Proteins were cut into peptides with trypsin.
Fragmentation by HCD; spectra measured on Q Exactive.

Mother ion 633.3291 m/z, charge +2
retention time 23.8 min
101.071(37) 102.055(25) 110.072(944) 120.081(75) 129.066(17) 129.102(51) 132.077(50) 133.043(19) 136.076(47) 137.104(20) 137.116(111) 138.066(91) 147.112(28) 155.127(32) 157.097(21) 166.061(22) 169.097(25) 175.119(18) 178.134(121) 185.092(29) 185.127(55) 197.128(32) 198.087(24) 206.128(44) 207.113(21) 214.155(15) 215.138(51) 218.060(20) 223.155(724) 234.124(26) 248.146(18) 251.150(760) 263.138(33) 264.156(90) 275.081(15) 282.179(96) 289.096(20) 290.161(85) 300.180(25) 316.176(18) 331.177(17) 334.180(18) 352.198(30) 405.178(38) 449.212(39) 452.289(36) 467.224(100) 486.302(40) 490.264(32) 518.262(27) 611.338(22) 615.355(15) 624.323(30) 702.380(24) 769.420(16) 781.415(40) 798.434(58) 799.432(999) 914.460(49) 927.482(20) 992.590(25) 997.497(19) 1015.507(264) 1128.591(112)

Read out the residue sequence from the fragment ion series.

Precursor record: m/z 633.3291 | charge 2+ | neutral mass 1264.644 Da.

y fragments, read from the C-terminus, starting with one water and one proton (19.018):
y1 185.127: +166.109 = R(+10.01)
y2 282.179: +97.052 = P
y4 452.289: +170.110 = possibly A + V, or G + L/I
y6 702.380: +250.091 = possibly S + Y
y7 799.432: +97.052 = P
y8 914.460: +115.028 = D
y9 1015.507: +101.047 = T
y10 1128.591: +113.084 = L/I
From: last y ion; to: whole peptide (MH+); difference: 137.06 = H

We read the b series from the N-terminus, starting from a proton (1.007):
b2 251.150: +250.143 = possibly H + L/I
b3 352.198: +101.048 = T
b4 467.224: +115.026 = D

These singly charged ions give only part of the sequence: HLTDP<250.091><170.110>PR(+10). L is written for L/I.

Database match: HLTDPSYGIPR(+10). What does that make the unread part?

The gap of 250.091 is SY, calculated 250.095.
The gap of 170.110 is GI, calculated 170.106.
Calculated mass 1264.644 Da; observed 1264.644 Da.

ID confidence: 99%
Ion assignments:
185.127	y1
282.179	y2
452.289	y4
702.380	y6
799.432	y7
914.460	y8
1015.507	y9
1128.591	y10
251.150	b2
352.198	b3
467.224	b4
781.415	y7-H2O
997.497	y9-H2O
449.212	b4-H2O
223.155	a2
624.323	parent-H2O^2
157.097	int PS-CO
185.092	int PS
197.128	int LT-H2O
215.138	int LT
405.178	int PSYG
518.262	int PSYGI
110.072	H immonium
136.076	Y immonium